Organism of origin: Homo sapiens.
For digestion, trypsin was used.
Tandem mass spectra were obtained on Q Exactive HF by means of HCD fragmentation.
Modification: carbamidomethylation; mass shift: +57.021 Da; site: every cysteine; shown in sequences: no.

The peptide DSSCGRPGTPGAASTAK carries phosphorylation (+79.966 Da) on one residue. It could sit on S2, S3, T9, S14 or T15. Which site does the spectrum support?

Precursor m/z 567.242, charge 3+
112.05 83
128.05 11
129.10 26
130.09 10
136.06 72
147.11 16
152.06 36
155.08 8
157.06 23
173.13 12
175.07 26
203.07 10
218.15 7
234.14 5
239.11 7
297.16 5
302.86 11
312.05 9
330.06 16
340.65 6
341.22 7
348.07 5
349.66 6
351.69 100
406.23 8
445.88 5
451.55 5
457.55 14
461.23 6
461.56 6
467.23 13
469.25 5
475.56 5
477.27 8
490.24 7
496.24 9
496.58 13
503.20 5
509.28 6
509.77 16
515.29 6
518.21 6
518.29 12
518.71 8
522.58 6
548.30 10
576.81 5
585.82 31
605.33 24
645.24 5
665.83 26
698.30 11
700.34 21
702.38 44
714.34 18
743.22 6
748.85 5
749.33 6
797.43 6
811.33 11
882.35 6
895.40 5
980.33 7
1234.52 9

The modification is placed on S3, which gives DSS(ph)CGRPGTPGAASTAK. Checked against b_2 at 203.07 and y_15++ at 749.33: S3 fits, no fit for S2. A fit to y_13++ at 585.82, y_14++ at 665.83 and b_6 at 743.22 is obtained with S3 and not with T9. Placement on S3 fits y_8++ at 351.69, y_13++ at 585.82 and y_8 at 702.38; placement on S14 does not.

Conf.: high
Explained peaks: y_1 +K (147.11) | y_2 +A (218.15) | y_4 +ST (406.23) | y_5 +A (477.27) | y_6 +A (548.30) | y_7 +G (605.33) | y_8 +P (702.38) | y_8++ (351.69) | y_13++ (585.82) | y_14++ +C (665.83) | y_15++ +S(ph) (749.33) | b_2 +DS (203.07) | b_6 (743.22) | y_1-H2O (129.10) | y_1-NH3 (130.09) | y_13-H2O++ (576.81) | y_15-H3PO4++ (700.34) | b_6-H3PO4 (645.24) | b_9-H2O (980.33) | a_2 (175.07) | int. PGAA (297.16)